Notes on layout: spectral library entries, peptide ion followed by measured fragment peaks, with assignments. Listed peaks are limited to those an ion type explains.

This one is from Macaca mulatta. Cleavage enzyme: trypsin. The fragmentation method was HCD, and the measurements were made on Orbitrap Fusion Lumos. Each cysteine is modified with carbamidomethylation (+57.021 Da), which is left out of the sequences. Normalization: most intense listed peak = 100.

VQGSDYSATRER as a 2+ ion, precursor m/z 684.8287
[175.119, 27.6] y1+, [211.107, 13.2] b2-NH3+, [228.134, 27.4] b2+, [285.156, 6.9] b3+, [304.162, 5.2] y2+, [360.194, 2.2] y6++,
[388.146, 2.5] QGSD internal, [441.725, 100.0] y7++, [487.215, 7.9] b5+, [499.238, 4.1] y8++, [542.757, 4.0] y9++, [544.283, 3.6] y4-NH3+,
[561.311, 3.0] y4+, [571.266, 11.9] y10++, [615.320, 6.8] y5-NH3+, [626.288, 4.2] y11-H2O++, [626.786, 14.1] y11-NH3++, [632.346, 2.5] y5+,
[635.295, 17.8] y11++, [675.824, 30.0] prec-H2O++, [676.321, 30.3] prec-NH3++, [702.353, 12.1] y6-NH3+, [719.377, 4.3] y6+, [865.418, 8.7] y7-NH3+,
[882.442, 13.9] y7+, [980.448, 6.1] y8-NH3+, [997.468, 3.2] y8+, [1065.494, 4.0] b10+, [1066.484, 3.0] y9-H2O+, [1067.470, 4.9] y9-NH3+,
[1084.508, 2.5] y9+, [1123.514, 3.7] y10-H2O+, [1124.497, 41.4] y10-NH3+, [1141.522, 24.5] y10+, [1166.546, 8.1] a11+, [1194.538, 22.5] b11+,
[1252.553, 2.7] y11-NH3+
Match probability: 0.99